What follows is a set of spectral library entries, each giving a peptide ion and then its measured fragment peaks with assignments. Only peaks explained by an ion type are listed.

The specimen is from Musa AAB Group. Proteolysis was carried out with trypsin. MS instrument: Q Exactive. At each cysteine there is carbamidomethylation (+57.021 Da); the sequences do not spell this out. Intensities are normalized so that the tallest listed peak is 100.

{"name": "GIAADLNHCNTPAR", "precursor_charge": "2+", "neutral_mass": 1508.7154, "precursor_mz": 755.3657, "data": [[242.1492, 100, "b3"], [171.1125, 95, "b2"], [969.4299, 92, "y8"], [343.2075, 83, "y3"], [855.3868, 82, "y7"], [718.3283, 77, "y6"], [1197.5404, 64, "y10"], [670.3104, 58, "y12²⁺"], [175.1185, 48, "y1"], [746.8539, 47, "precursor-NH3²⁺"], [258.1086, 45, "int. AAD"], [428.2119, 40, "b5"], [792.3943, 27, "b8"], [634.7922, 26, "y11²⁺"], [444.2548, 24, "y4"], [558.2959, 13, "y5"], [541.7574, 13, "y9²⁺"], [313.1890, 11, "b4"], [746.3529, 10, "precursor-H2O²⁺"], [599.7742, 10, "y10²⁺ iso1"], [326.1807, 9, "y3-NH3"], [513.2997, 9, "a6"], [599.2718, 9, "y10²⁺"], [1066.4730, 8, "b10"], [1049.4359, 8, "b10-NH3"], [110.0719, 8, "immonium H"], [371.1939, 8, "int. IAAD"], [541.2967, 7, "b6"]]}
How sure: 99%

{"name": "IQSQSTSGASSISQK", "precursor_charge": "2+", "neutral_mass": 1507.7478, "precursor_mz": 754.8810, "data": [[242.1497, 100, "b2"], [1267.6118, 91, "y13"], [362.2035, 49, "y3"], [1052.5216, 48, "y11"], [225.1225, 47, "b2-NH3"], [216.0978, 33, "int. QS"], [965.4805, 31, "y10"], [777.4013, 27, "y8"], [864.4326, 26, "y9"], [329.1811, 20, "b3"], [147.1124, 10, "y1"], [475.2859, 10, "y4"], [649.3472, 9, "y6"], [1250.5858, 8, "y13-NH3"], [129.1020, 8, "y1-H2O"], [562.3124, 7, "y5"], [275.1721, 7, "y2"], [1180.5636, 6, "y12"], [214.1555, 6, "a2"], [689.3347, 6, "y14-H2O²⁺"], [130.0860, 6, "y1-NH3"], [457.2369, 5, "b4"], [258.1464, 5, "y2-NH3"]]}
How sure: 99%

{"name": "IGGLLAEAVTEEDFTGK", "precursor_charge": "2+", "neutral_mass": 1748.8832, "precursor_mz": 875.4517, "data": [[228.1338, 100, "b3"], [1296.5961, 90, "y12"], [313.2213, 82, "a4"], [341.2181, 81, "b4"], [1096.5135, 63, "y10"], [926.4086, 62, "y8"], [1225.5581, 62, "y11"], [1025.4784, 47, "y9"], [1409.6764, 36, "y13"], [426.3073, 27, "a5"], [452.2474, 23, "y4"], [825.3676, 20, "y7"], [696.3206, 17, "y6"], [305.1814, 15, "y3"], [567.2758, 15, "y5"], [227.1748, 15, "int. LL"], [497.3455, 15, "a6"], [235.1075, 14, "int. DF-CO"], [525.3378, 14, "b6"], [263.1021, 12, "int. DF"], [1036.5636, 12, "b11-H2O"], [454.3038, 12, "b5"], [204.1339, 11, "y2"], [287.1711, 11, "y3-H2O"]]}
How sure: 99%